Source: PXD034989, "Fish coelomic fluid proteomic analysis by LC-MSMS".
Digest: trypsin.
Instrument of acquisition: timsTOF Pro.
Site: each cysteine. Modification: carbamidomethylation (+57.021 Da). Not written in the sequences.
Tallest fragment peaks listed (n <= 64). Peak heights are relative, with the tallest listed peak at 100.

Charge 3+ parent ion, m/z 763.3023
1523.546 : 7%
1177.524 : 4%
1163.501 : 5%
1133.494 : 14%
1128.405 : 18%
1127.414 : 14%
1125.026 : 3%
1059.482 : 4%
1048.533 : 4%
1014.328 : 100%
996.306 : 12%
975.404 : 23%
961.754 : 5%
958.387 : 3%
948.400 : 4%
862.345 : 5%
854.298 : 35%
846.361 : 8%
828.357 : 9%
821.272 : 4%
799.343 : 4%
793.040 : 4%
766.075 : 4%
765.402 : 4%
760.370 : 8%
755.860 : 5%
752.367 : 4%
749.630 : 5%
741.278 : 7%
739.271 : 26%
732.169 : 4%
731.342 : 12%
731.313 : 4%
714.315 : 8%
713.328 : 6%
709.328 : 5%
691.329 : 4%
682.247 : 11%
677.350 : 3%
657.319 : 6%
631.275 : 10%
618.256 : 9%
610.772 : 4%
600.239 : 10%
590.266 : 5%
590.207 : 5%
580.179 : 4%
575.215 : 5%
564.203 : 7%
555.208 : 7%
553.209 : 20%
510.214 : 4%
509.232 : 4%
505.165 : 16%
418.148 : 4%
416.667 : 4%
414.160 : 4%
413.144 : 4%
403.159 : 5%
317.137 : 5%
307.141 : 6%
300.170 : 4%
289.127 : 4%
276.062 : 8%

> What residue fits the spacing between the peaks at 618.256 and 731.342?
Here the gap is 113.086, a match for leucine or isoleucine (L/I) with its residue mass of 113.084.

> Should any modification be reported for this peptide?
No.

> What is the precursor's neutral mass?
Take the m/z, subtract 1.00728, multiply what remains by 3, and you get 2286.885 Da.

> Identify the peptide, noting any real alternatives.
SQECLLDEWICDGEMDCK
Estimated confidence: 0.99

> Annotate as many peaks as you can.
276.062 int(CD), 300.170 int(WI), 307.141 y2, 505.165 b4, 553.209 y4, 555.208 y9-H2O++, 564.203 y9++, 600.239 b5-H2O, 618.256 b5, 682.247 y5, 713.328 b6-H2O, 714.315 b6-NH3, 731.342 b6, 739.271 y6, 828.357 b7-H2O, 846.361 b7, 854.298 y7, 958.387 b8-NH3, 975.404 b8, 996.306 y8-H2O, 1014.328 y8, 1127.414 y9

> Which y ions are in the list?
y2, y4, y5, y6, y7, y8 and y9.

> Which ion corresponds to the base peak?
m/z 1014.328, ion y8, the last 8 residues (CDGEMDCK), charge 1+.

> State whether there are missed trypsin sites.
No, none.

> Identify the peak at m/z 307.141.
The ion y2 accounts for m/z 307.141: the last 2 residues (CK), charge 1+.